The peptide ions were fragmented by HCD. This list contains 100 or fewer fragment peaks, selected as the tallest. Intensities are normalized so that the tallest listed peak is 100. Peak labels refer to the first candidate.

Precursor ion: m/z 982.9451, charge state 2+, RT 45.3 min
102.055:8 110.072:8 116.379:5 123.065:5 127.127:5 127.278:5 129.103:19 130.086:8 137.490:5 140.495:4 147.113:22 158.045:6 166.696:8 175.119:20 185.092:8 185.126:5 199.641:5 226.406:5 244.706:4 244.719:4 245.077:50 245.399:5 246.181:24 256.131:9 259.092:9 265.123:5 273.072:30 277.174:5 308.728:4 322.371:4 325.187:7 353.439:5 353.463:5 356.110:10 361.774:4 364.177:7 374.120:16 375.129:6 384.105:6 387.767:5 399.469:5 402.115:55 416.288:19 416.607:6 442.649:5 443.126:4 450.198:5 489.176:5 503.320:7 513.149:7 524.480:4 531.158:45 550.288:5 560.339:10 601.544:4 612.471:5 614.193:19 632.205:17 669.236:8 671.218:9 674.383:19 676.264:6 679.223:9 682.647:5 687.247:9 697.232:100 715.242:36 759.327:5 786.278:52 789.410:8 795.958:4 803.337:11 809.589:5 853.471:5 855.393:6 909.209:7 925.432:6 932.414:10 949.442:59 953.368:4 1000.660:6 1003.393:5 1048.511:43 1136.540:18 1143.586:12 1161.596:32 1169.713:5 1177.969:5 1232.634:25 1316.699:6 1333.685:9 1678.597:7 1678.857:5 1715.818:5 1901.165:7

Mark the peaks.
147.113 -> y1 +K | 246.181 -> y2 +V | 416.288 -> y4 +GL | 503.320 -> y5 +S | 560.339 -> y6 +G | 674.383 -> y7 +N | 789.410 -> y8 +D | 949.442 -> y9 +C[+57.0215] | 1048.511 -> y10 +V | 1161.596 -> y11 +L | 1232.634 -> y12 +A | 1333.685 -> y13 +T | 158.045 -> b1 +[+42.0106]-D | 402.115 -> b3 +ED | 531.158 -> b4 +E | 632.205 -> b5 +T | 129.103 -> y1-H2O | 130.086 -> y1-NH3 | 932.414 -> y9-NH3 | 1143.586 -> y11-H2O | 384.105 -> b3-H2O | 513.149 -> b4-H2O | 614.193 -> b5-H2O | 715.242 -> b6-H2O | 786.278 -> b7-H2O | 259.092 -> a2 | 374.120 -> a3 | 245.077 -> internal ED | 489.176 -> internal VC[+57.0215]DN | 102.055 -> immonium E

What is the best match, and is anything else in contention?
[+42.0106]-DEDETTALVC[+57.0215]DNGSGLVK
Match probability: 0.98
Other candidates: n/a

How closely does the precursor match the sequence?
From the calculated m/z, 982.9413, an error of +3.9 ppm follows.

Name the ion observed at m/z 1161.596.
The signal at m/z 1161.596 corresponds to y11, namely the last 11 residues (LVCDNGSGLVK), charge 1+.